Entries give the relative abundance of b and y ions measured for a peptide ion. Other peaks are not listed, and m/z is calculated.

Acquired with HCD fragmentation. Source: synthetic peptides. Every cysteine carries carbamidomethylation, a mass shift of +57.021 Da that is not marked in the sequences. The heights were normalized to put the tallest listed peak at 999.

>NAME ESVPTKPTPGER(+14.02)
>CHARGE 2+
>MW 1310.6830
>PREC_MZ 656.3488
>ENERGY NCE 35
m/z интенсивность отнесение
189.135 120 y1
217.082 110 b2
316.150 20 b3
335.680 20 y6(2+)
399.727 150 y7(2+)
450.251 10 y8(2+)
472.251 70 y4
498.777 400 y9(2+)
548.311 50 y10(2+)
670.352 999 y6
798.447 100 y7
899.495 150 y8
996.547 480 y9

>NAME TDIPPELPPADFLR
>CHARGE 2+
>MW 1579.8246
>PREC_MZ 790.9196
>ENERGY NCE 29
m/z интенсивность отнесение
217.082 30 b2
330.166 20 b3
408.224 30 y7(2+)
427.219 10 b4
435.271 30 y3
577.814 70 y10(2+)
626.340 999 y11(2+)
653.314 30 b6
718.388 20 y6
766.398 30 b7
815.441 250 y7
928.525 40 y8
1057.568 20 y9
1154.620 130 y10
1251.673 80 y11

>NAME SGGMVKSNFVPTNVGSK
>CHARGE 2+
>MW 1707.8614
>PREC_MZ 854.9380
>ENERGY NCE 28
m/z интенсивность отнесение
147.113 30 y1
202.082 60 b3
234.145 60 y2
291.166 230 y3
333.123 270 b4
390.235 100 y4
432.191 240 b5
504.278 80 y5
560.286 60 b6
639.346 220 y12(2+)
647.318 100 b7
688.880 100 y13(2+)
702.378 999 y7
761.361 50 b8
782.911 30 y15(2+)
801.446 130 y8
908.429 80 b9
948.515 80 y9
1007.498 519 b10
1062.558 130 y10
1104.551 20 b11
1149.590 400 y11
1277.685 210 y12
1319.641 20 b13
1376.753 60 y13
1418.710 90 b14

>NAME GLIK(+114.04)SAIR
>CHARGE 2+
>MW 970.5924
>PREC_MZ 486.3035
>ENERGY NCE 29
m/z интенсивность отнесение
171.113 160 b2
175.119 170 y1
284.197 50 b3
288.203 80 y2
344.709 100 y5(2+)
359.240 100 y3
401.251 649 y6(2+)
446.272 759 y4
457.793 160 y7(2+)
526.335 60 b4
684.404 20 b6
688.410 999 y5
797.488 10 b7
801.494 529 y6

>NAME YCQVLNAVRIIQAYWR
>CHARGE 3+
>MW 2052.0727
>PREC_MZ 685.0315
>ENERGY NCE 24
m/z интенсивность отнесение
324.101 270 b2
452.160 90 b3
551.228 70 b4
552.785 50 b9(2+)
553.317 60 y8(2+)
602.851 40 y9(2+)
609.327 60 b10(2+)
638.370 30 y10(2+)
695.391 170 y11(2+)
723.357 100 y5
751.933 390 y12(2+)
801.467 340 y13(2+)
865.497 999 y14(2+)
945.512 90 y15(2+)

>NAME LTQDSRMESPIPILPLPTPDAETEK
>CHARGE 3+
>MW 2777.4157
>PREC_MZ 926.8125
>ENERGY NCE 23
m/z интенсивность отнесение
215.139 10 b2
494.235 180 y9(2+)
524.740 20 b9(2+)
550.777 20 y10(2+)
573.266 70 b10(2+)
577.283 30 y5
599.304 230 y11(2+)
629.808 140 b11(2+)
655.846 130 y12(2+)
678.335 300 b12(2+)
734.877 310 b13(2+)
760.914 240 y14(2+)
789.362 100 y7
791.419 300 b14(2+)
832.398 10 b7
839.945 80 b15(2+)
890.410 20 y8
896.487 40 b16(2+)
961.441 50 b8
987.463 500 y9
1048.473 60 b9
1100.547 40 y10
1145.526 30 b10
1197.600 999 y11
1258.610 569 b11
1310.684 80 y12
1468.746 80 b13
1520.821 70 y14
1581.830 180 b14

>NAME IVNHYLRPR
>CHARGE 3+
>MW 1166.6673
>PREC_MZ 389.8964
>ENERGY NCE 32
m/z интенсивность отнесение
175.119 130 y1
213.160 60 b2
272.172 140 y2
327.203 20 b3
352.714 80 y5(2+)
421.243 370 y6(2+)
428.273 40 y3
478.265 989 y7(2+)
527.799 999 y8(2+)
541.357 100 y4
704.420 140 y5
841.479 20 y6

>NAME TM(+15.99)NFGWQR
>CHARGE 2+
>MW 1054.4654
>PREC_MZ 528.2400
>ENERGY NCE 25
m/z интенсивность отнесение
175.119 90 y1
249.090 370 b2
303.178 100 y2
363.133 110 b3
477.716 110 y7(2+)
489.257 80 y3
510.202 110 b4
546.278 420 y4
567.223 10 b5
693.347 230 y5
753.302 20 b6
807.390 999 y6
881.361 20 b7
954.425 30 y7

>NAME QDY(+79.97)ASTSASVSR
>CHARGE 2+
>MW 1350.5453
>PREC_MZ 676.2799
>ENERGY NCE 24
m/z интенсивность отнесение
175.119 120 y1
244.093 190 b2
262.151 500 y2
361.219 240 y3
448.251 719 y4
487.122 130 b3
519.289 519 y5
554.737 40 y10(2+)
558.160 140 b4
606.321 939 y6
612.251 90 y11(2+)
645.192 30 b5
707.368 829 y7
794.400 999 y8
865.437 390 y9
904.308 30 b8
1108.467 200 y10
1223.494 120 y11

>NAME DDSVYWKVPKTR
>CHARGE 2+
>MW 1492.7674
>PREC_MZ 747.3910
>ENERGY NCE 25
m/z интенсивность отнесение
175.119 170 y1
231.061 60 b2
276.167 50 y2
318.093 270 b3
417.162 340 b4
457.782 110 y7(2+)
501.314 999 y4
539.314 559 y8(2+)
580.225 260 b5
588.848 140 y9(2+)
600.383 569 y5
632.364 919 y10(2+)
689.878 410 y11(2+)
728.478 689 y6
766.304 160 b6
894.399 50 b7
914.557 629 y7
993.468 390 b8
1077.620 440 y8
1319.663 30 b11

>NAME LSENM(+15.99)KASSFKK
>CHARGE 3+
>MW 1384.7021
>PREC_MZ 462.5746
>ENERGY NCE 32
m/z интенсивность отнесение
147.113 350 y1
201.123 200 b2
255.158 20 y4(2+)
275.208 230 y2
298.674 40 y5(2+)
330.166 30 b3
334.192 20 y6(2+)
422.276 160 y3
471.758 50 y8(2+)
509.308 300 y4
528.779 310 y9(2+)
593.300 180 y10(2+)
596.340 779 y5
636.816 999 y11(2+)
667.377 559 y6
719.339 20 b6
795.472 40 y7
1056.551 70 y9